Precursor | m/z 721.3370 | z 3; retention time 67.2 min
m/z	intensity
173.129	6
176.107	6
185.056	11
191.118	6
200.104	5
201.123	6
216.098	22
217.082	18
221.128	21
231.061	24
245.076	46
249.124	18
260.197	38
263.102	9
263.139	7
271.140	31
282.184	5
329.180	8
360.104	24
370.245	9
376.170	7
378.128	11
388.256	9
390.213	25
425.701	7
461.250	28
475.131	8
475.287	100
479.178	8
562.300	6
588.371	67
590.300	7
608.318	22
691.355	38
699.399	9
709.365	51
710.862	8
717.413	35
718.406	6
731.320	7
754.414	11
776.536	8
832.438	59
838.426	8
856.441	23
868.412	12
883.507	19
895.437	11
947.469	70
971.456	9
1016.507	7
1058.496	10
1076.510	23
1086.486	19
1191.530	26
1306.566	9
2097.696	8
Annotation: 260.197 is y2; 388.256 is y3; 475.287 is y4; 588.371 is y5; 717.413 is y6; 832.438 is y7; 947.469 is y8; 1076.510 is y9; 1191.530 is y10; 1306.566 is y11; 390.213 is b2; 461.250 is b3; 608.318 is b4; 709.365 is b5; 856.441 is b6; 971.456 is b7; 1086.486 is b8; 370.245 is y3-H2O; 699.399 is y6-H2O; 1058.496 is y9-H2O; 691.355 is b5-H2O; 838.426 is b6-H2O; 173.129 is LS-CO internal; 201.123 is LS internal; 216.098 is SQ internal; 217.082 is DE-CO internal; 221.128 is FT-CO internal; 231.061 is DD internal; 245.076 is DE internal; 249.124 is FT internal; 263.102 is FD internal; 329.180 is LSQ internal; 360.104 is DDE internal; 378.128 is FDD internal; 475.131 is DDED internal; 479.178 is TFDD internal; 562.300 is K(gg)AFT internal
Peptide call: FK(gg)AFTFDDEDDELSQLK 99%
Mods: a diglycine remnant of ubiquitin on K2; Theoretical neutral mass: 2160.9851 Da; Mass error: +1.9 ppm; Intensity explained: 83%; Bond coverage: 14 of 16; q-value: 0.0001; Protein match: Spermatogenesis-defective protein 39 homolog (Vipas39, Q8BGQ1); Protein's organism: Mus musculus

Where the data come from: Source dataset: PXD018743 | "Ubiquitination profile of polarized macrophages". The sample is from Mus musculus. The sample: material: macrophages; treatment: vehicle (PBS); extract: K-ε-GG ubiquitin remnant peptide enrichment. Proteins were subjected to digestion with trypsin. The mass spectrometer used was Q Exactive, with HCD as the fragmentation method.